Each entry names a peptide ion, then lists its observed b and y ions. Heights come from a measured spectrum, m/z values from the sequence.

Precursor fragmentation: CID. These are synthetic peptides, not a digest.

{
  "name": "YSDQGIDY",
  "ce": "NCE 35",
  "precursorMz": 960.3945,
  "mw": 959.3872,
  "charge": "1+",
  "moz": [297.108,366.130,467.214,494.188,551.210,595.272,664.294,710.299,779.321,797.331],
  "I": [1,6,2,19,10,12,73,12,100,7],
  "ion": ["y2","b3","y4","b4","b5","y5","b6","y6","b7","y7"]
}

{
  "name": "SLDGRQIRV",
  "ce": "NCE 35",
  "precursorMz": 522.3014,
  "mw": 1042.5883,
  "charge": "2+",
  "moz": [201.123,364.730,373.172,387.271,422.243,463.762,515.330,770.416],
  "I": [2,100,4,2,6,13,4,6],
  "ion": ["b2","y6++","b4","y3","y7++","b8++","y4","b7"]
}

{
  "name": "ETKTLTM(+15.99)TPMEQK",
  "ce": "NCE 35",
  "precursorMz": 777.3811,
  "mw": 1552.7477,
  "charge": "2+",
  "moz": [275.171,460.240,573.324,598.289,632.307,640.299,662.336,674.372,704.328,712.860,733.355,821.407,880.390,922.455,981.438,1094.522,1150.548,1195.570,1279.591],
  "I": [8,4,16,4,32,4,28,8,8,100,64,8,12,8,40,16,4,24,16],
  "ion": ["y2","b4","b5","y10++","y5","b11++","y11++","b6","b12++","y12++","y6","b7","y7","b8","y8","y9","b10","y10","b11"]
}

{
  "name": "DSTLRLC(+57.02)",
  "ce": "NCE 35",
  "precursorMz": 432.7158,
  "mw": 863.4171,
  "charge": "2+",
  "moz": [179.048,203.066,287.153,292.133,304.114,331.686,375.202,417.198,448.234,561.318,573.299,662.365,686.383],
  "I": [32,32,8,61,13,53,16,18,66,82,47,100,47],
  "ion": ["y1","b2","b5++","y2","b3","y5++","y6++","b4","y3","y4","b5","y5","b6"]
}

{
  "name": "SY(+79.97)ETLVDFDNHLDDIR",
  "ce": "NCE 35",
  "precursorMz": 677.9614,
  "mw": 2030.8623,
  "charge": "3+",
  "moz": [259.632,288.203,316.174,331.069,384.704,403.230,441.725,460.112,499.239,518.257,561.159,572.773,630.286,631.341,701.272,736.362,757.814,768.400,773.312,786.886,815.327,851.408,872.841,882.443,888.339,929.383,997.470,1035.407,1144.538,1150.434,1259.565],
  "I": [3,96,2,28,3,6,11,29,12,12,27,29,100,27,7,50,7,6,23,43,7,69,73,9,16,30,5,3,7,2,4],
  "ion": ["y4++","y2","y5++","b2","y6++","y3","y7++","b3","y8++","y4","b4","y9++","y10++","y5","b11++","y12++","b12++","y6","b6","y13++","b13++","y14++","b14++","y7","b7","b15++","y8","b8","y9","b9","y10"]
}

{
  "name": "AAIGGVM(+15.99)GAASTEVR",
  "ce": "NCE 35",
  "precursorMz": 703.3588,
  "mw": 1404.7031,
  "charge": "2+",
  "moz": [256.166,274.187,313.187,367.196,370.208,403.230,469.277,504.278,518.758,547.269,575.780,591.310,616.312,632.322,662.347,667.840,673.334,733.384,744.371,790.405,815.408,902.440,937.441,1003.488,1036.509,1093.531,1132.530,1150.552,1231.599,1263.636],
  "I": [2,10,3,1,3,9,20,18,4,4,40,47,18,100,53,5,6,14,16,65,21,8,78,3,11,23,6,31,7,1],
  "ion": ["b3","y2","b4","y7++","b5","y3","b6","y4","y10++","y11++","y12++","y5","b7","y13++","y6","y14++","b8","y7","b9","y8","b10","b11","y9","b12","y10","y11","b13","y12","b14","y13"]
}

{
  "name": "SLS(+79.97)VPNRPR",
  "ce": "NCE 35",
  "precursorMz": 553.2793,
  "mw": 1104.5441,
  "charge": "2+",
  "moz": [175.119,201.123,271.662,272.172,320.188,368.122,369.722,428.273,453.221,466.223,467.190,509.763,542.316,639.369,678.286,738.437,834.387,905.435],
  "I": [2,5,2,16,65,7,100,3,61,5,3,2,3,71,3,10,12,8],
  "ion": ["y1","b2","y4++","y2","y5++","b3","y6++","y3","y7++","b8++","b4","y8++","y4","y5","b6","y6","b7","y7"]
}

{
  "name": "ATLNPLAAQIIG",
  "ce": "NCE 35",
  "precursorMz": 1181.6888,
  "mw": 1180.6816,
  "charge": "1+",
  "moz": [497.272,610.356,681.393,752.430,782.477,880.489,896.520,993.573,1106.657],
  "I": [1,2,7,9,14,31,4,100,88],
  "ion": ["b5","b6","b7","b8","y8","b9","y9","b10","b11"]
}

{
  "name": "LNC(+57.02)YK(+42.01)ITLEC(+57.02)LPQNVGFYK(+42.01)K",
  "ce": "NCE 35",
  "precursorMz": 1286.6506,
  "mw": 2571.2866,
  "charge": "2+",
  "moz": [480.282,627.350,684.372,721.334,725.857,783.440,834.418,897.483,935.466,1011.540,1025.542,1047.013,1048.550,1122.594,1177.592,1213.598,1235.678,1337.623,1395.709,1450.707,1524.752,1637.836,1738.883,1789.861,1851.967,1888.930],
  "I": [5,3,29,8,2,6,9,7,6,1,2,4,10,100,11,4,16,8,20,13,27,8,21,1,4,5],
  "ion": ["y3","y4","y5","b5","b11++","y6","b6","y7","b7","y16++","y8","b17++","b8","y9","b9","b19++","y10","b10","y11","b11","y12","y13","y14","b14","y15","b15"]
}